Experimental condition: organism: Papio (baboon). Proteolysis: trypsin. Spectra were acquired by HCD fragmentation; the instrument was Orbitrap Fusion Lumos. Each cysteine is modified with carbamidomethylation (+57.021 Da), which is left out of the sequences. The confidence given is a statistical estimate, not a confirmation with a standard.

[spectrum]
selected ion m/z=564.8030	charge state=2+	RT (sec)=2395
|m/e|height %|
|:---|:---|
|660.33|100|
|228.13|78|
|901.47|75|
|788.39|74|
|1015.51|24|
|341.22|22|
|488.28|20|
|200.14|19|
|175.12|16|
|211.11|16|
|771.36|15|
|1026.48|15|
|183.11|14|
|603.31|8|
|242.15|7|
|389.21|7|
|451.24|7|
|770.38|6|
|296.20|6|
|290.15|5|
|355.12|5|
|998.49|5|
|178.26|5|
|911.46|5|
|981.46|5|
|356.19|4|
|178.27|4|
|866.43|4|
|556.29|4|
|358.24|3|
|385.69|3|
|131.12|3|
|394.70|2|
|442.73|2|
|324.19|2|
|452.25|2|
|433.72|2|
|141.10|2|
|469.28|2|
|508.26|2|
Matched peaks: y1 (175.12), a2 (200.14), b2-NH3 (211.11), b2 (228.13), internal LQ (242.15), y2 (290.15), b3-NH3 (324.19), b3 (341.22), internal NLQ (356.19), y7-H2O²⁺ (385.69), y3 (389.21), y7²⁺ (394.70), y8-NH3²⁺ (442.73), y8²⁺ (451.24), b4-NH3 (452.25), b4 (469.28), y4 (488.28), y9²⁺ (508.26), prec-NH3²⁺ (556.29), y5 (603.31), y6 (660.33), y7-H2O (770.38), y7-NH3 (771.36), y7 (788.39), y8 (901.47), y9-NH3 (998.49), y9 (1015.51)
Top candidate: INLQGDVVDR (0.99)
Chemical formula: C47H81N15O17; Calculated mass: 1127.5935 Da; Precursor mass error: -1.8 ppm; Matched intensity: 88%; Bonds covered: 9 of 9; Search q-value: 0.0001; Order taken from the database: none